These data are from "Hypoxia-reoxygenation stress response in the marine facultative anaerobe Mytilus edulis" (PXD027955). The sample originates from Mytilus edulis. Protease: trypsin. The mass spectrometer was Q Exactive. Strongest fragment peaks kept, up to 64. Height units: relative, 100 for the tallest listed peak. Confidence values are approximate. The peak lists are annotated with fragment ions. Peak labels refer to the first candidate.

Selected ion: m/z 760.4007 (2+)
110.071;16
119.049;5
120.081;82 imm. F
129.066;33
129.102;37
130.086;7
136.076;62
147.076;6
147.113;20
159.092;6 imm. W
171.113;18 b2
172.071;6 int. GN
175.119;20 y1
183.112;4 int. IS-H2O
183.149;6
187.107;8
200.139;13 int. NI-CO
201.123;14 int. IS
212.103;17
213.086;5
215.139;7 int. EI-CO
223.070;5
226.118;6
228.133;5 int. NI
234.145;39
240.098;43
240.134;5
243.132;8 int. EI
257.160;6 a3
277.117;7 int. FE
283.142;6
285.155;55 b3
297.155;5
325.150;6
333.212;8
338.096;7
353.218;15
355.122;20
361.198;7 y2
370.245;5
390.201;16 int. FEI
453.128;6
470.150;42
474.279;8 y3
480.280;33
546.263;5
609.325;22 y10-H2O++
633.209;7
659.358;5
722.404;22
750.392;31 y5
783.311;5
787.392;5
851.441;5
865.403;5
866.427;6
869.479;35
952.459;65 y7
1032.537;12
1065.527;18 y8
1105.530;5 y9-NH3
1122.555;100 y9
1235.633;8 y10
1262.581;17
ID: IGNIGISDFEIWR (very high, 99%)
Modifications: none | Precursor error: +2.5 ppm | Intensity explained: 47% | Bond coverage: 9 of 12 | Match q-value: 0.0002 | Organism: Mytilus edulis